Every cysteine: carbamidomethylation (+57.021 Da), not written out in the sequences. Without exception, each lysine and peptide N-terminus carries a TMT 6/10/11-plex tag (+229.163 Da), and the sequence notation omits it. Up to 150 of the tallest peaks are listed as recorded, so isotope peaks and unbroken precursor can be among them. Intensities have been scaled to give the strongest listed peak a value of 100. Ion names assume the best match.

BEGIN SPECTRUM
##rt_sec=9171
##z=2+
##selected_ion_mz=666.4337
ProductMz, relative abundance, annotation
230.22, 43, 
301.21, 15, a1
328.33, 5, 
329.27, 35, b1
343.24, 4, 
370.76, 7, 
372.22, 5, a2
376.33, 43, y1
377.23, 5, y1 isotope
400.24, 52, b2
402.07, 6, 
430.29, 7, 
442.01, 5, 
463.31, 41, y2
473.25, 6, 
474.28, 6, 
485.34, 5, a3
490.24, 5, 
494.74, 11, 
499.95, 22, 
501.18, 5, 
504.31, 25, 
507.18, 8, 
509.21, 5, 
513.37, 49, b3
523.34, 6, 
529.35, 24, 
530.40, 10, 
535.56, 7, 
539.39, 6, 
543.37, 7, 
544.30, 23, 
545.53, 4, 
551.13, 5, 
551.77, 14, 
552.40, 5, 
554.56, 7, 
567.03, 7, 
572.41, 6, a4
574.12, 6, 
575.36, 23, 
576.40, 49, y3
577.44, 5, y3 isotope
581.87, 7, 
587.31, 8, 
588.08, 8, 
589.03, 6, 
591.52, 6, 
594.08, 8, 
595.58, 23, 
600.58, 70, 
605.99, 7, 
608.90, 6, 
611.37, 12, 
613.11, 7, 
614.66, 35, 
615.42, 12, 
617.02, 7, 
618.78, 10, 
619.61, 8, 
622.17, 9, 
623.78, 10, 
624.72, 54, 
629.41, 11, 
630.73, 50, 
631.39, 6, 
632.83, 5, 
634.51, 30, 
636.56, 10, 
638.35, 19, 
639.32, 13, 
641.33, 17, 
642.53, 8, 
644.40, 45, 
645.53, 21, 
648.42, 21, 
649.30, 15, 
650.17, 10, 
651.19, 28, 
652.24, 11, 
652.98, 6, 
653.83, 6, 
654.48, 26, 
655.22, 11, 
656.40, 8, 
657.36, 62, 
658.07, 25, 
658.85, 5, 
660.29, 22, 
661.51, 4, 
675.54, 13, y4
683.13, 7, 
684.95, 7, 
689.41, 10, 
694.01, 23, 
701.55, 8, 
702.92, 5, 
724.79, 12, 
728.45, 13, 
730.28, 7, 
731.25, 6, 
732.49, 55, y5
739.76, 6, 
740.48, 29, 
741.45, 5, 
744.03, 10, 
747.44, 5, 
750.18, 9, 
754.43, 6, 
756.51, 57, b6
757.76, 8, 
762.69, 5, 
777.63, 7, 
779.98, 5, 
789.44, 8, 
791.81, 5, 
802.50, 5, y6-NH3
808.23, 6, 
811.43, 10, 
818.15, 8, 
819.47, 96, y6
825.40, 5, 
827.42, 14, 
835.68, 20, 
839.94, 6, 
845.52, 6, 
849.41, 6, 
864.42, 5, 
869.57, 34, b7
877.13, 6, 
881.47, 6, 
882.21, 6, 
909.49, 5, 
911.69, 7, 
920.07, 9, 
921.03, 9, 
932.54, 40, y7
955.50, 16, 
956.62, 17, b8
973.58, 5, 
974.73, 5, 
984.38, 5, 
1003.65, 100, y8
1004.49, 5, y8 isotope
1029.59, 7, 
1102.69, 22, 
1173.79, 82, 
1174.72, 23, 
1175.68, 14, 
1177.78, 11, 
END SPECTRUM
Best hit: VALSGVLSK (0.99)
Modified residues: only the fixed ones; Monoisotopic mass: 1330.8590 Da; Precursor mass error: -4.6 ppm; Backbone bonds with an ion: 8 of 8; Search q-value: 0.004; Taxon: Rattus norvegicus; Residues whose order the peaks leave open: none

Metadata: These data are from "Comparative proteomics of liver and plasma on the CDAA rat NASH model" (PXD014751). Source organism: Rattus norvegicus. Sample conditions: strain: Han Wistar (RjHan:WI); time: 12 weeks on diet; diet: CDAA and CSAA animals mixed in one TMT plex. Proteolysis was carried out with trypsin. Run on Orbitrap Fusion Lumos, fragmented with CID. Fragment masses are of low resolution, good to about 0.5 m/z.